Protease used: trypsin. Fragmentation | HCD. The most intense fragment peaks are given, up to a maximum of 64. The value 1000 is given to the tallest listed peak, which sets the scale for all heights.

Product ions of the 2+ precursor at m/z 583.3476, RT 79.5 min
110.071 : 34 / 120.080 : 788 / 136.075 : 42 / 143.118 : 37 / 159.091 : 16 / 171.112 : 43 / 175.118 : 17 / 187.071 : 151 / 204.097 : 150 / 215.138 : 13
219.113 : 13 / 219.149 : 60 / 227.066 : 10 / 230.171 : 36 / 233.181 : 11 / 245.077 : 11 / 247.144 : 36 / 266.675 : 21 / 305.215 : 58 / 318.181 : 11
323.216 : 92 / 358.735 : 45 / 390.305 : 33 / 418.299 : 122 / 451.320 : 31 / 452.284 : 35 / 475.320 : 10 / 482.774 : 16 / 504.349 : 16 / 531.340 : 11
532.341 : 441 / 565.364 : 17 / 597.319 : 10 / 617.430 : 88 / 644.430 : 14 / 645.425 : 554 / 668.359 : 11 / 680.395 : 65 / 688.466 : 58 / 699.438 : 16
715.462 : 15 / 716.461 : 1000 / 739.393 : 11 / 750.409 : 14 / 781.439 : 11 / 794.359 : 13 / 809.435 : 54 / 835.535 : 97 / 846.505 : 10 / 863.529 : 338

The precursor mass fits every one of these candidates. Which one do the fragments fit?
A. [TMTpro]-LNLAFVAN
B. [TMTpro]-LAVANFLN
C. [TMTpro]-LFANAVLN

The answer is [TMTpro]-LNLAFVAN, option A.

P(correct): 0.99
Peak labels:
* 204.097 = y2
* 418.299 = b1
* 532.341 = b2
* 645.425 = b3
* 716.461 = b4
* 863.529 = b5
* 187.071 = y2-NH3
* 699.438 = b4-NH3
* 846.505 = b5-NH3
* 390.305 = a1
* 504.349 = a2
* 617.430 = a3
* 688.466 = a4
* 835.535 = a5
* 143.118 = internal-VA-CO
* 171.112 = internal-VA
* 219.113 = internal-AF
* 219.149 = internal-FV-CO
* 247.144 = internal-FV
* 318.181 = internal-AFV
* 120.080 = immonium F
* 305.215 = tag ion